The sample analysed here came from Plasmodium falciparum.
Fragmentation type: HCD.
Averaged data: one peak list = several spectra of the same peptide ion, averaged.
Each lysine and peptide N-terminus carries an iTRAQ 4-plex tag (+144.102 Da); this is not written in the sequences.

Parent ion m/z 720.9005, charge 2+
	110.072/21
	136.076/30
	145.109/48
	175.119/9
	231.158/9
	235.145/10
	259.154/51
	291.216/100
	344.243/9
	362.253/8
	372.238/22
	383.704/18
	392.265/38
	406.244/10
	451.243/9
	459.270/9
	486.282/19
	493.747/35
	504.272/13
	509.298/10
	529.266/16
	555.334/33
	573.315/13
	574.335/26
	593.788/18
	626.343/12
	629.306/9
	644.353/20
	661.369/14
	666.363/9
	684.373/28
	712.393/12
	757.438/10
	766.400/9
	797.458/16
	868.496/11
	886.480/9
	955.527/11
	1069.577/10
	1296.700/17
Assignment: NLNSAIEYTK (very strong, 99%)
Modifications: only the fixed ones
Formula: C58[13C]6H105N15[15N]2O20
Bond coverage: 9 of 9
Order not fixed by the main ion series: none
Peak annotations:
136.076  immonium Y
145.109  cleaved tag
231.158  a1
259.154  b1
291.216  y1
344.243  a2
372.238  b2
392.265  y2
486.282  b3
555.334  y3
573.315  b4
626.343  b5-18
644.353  b5
666.363  y4-18
684.373  y4
712.393  p-17^2+
757.438  b6
797.458  y5
868.496  y6
886.480  b7
955.527  y7
1069.577  y8